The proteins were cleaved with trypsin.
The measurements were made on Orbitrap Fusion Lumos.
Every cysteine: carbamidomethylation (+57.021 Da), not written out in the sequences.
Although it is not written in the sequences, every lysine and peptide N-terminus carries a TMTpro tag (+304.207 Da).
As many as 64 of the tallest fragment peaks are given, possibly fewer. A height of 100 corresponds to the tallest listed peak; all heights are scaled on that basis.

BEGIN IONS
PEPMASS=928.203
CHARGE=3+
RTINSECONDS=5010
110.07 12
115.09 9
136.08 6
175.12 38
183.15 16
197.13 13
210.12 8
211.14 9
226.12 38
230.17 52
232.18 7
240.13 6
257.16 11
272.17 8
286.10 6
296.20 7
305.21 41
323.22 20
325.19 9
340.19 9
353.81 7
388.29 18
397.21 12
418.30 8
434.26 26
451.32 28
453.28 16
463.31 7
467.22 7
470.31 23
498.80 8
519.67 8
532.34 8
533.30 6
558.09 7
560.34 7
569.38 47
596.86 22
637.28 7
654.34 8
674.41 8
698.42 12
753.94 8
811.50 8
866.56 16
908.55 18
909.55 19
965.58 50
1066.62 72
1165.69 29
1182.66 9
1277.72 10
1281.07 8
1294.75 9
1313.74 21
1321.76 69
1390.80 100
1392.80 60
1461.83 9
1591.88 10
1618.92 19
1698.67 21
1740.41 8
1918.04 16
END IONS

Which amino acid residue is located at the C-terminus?
That is arginine (R).

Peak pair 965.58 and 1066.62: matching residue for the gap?
With a residue mass of 101.05, threonine (T) matches the gap of 101.04.

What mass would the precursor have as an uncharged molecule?
M = (m/z − 1.00728) × 3 = 2781.587 Da.

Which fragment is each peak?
{"y1": 175.12, "y4": 470.31, "y5": 569.38, "y6": 698.42, "y7": 811.50, "y8": 908.55, "y9": 965.58, "y10": 1066.62, "y11": 1165.69, "y13": 1390.80, "y14": 1461.83, "b1": 434.26, "b2": 866.56, "b5++": 596.86, "b6": 1321.76, "b7": 1392.80, "y2-NH3": 257.16, "y4-NH3": 453.28, "int(PI-CO)": 183.15, "int(VP)": 197.13, "int(PI)": 211.14, "int(PQ)": 226.12, "int(VPV)": 296.20, "int(PQV)": 325.19, "int(PIE)": 340.19, "int(GPIE)": 397.21, "intact tag": 305.21, "y8 13C": 909.55}

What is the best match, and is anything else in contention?
EKPQTEAPQVTGPIEVPVVR - 99%